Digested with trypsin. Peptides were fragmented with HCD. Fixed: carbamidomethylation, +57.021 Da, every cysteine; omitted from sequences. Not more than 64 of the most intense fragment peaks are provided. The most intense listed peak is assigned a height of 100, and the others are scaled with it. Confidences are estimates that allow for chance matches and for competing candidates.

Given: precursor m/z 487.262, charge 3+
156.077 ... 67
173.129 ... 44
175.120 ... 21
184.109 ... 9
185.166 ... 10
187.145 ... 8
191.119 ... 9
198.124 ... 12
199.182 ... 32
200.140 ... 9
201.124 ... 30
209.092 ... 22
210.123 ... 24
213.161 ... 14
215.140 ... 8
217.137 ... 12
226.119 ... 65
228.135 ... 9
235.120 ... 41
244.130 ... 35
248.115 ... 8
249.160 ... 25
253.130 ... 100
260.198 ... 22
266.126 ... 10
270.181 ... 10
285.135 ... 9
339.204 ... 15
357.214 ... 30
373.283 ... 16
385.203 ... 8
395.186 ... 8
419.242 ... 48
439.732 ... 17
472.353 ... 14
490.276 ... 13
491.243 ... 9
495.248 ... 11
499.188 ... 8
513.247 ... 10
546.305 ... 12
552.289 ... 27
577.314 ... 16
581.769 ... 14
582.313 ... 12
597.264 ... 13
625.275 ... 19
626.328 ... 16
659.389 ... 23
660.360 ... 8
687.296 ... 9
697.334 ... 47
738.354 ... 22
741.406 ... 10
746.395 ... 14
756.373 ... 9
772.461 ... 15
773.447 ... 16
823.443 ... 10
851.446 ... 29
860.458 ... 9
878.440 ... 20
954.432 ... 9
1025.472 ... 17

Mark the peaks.
y1 +H at 156.077, y2 +P at 253.130, y6 at 741.406, y7 +H at 878.440, y7++ at 439.732, y9++ +PQ at 552.289, b2 +DK at 244.130, b3 +I at 357.214, b8++ at 491.243, y2-H2O at 235.120, y7-H2O at 860.458, y8-NH3++ at 495.248, b2-H2O at 226.119, b3-H2O at 339.204, internal-HFDI at 513.247, internal-PQHFD at 625.275

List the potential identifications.
DKIPQHFDILPH, probability 99%

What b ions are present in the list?
b2, b3 and b8.